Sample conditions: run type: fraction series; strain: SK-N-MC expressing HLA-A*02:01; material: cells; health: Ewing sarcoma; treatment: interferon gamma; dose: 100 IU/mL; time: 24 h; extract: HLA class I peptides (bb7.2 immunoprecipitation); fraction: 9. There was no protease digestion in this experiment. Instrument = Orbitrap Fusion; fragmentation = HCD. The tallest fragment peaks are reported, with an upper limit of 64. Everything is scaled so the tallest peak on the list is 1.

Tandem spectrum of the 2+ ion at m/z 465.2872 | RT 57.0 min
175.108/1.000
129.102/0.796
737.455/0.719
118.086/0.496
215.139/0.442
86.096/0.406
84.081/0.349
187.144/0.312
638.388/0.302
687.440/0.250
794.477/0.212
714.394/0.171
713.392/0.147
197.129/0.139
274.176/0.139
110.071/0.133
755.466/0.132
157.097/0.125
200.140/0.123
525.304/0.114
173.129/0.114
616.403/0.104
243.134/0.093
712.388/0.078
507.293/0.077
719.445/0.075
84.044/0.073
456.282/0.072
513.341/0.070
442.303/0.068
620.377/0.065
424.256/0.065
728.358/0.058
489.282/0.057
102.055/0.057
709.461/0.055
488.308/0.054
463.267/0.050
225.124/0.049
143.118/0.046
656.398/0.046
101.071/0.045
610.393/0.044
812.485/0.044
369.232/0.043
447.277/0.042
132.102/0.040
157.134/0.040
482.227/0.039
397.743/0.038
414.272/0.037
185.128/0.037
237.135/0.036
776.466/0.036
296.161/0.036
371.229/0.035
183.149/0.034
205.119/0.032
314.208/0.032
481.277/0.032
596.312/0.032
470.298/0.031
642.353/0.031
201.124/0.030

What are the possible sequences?
* ELAKTLVGV (99%)

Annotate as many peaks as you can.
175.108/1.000 y2
129.102/0.796 ?
737.455/0.719 b7-18
118.086/0.496 y1
215.139/0.442 a2
86.096/0.406 imm. L/I
84.081/0.349 imm. K-17
187.144/0.312 ?
638.388/0.302 b6-18
687.440/0.250 y7
794.477/0.212 b8-18
714.394/0.171 ?
713.392/0.147 ?
197.129/0.139 ?
274.176/0.139 y3
110.071/0.133 ?
755.466/0.132 b7
157.097/0.125 y2-18
200.140/0.123 int. AK
525.304/0.114 b5-18
173.129/0.114 ?
616.403/0.104 y6
243.134/0.093 b2
712.388/0.078 ?
507.293/0.077 ?
719.445/0.075 ?
84.044/0.073 imm. E-18
456.282/0.072 precursor-18^2+
513.341/0.070 ?
442.303/0.068 int. KTLV
620.377/0.065 ?
424.256/0.065 b4-18
728.358/0.058 ?
489.282/0.057 ?
102.055/0.057 a1
709.461/0.055 ?
488.308/0.054 y5
463.267/0.050 ?
225.124/0.049 b2-18
143.118/0.046 ?
656.398/0.046 b6
101.071/0.045 ?
610.393/0.044 ?
812.485/0.044 b8
369.232/0.043 b7-18^2+
447.277/0.042 ?
132.102/0.040 ?
157.134/0.040 int. LA-28
482.227/0.039 ?
397.743/0.038 b8-18^2+
414.272/0.037 int. LAKT
185.128/0.037 int. LA
237.135/0.036 ?
776.466/0.036 ?
296.161/0.036 b3-18
371.229/0.035 int. TLVG
183.149/0.034 ?
205.119/0.032 ?
314.208/0.032 int. TLV
481.277/0.032 ?
596.312/0.032 ?
470.298/0.031 y5-18
642.353/0.031 ?
201.124/0.030 ?

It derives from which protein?
Thymidine phosphorylase (TYMP, P19971), residues 250 to 258.

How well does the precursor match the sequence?
The calculated m/z is 465.2869, so the error is +0.6 ppm.

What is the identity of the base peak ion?
You are looking at y2 at m/z 175.108, which corresponds to the last 2 residues (GV), charge 1+.

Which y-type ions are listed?
y1, y2, y3, y5, y6 and y7.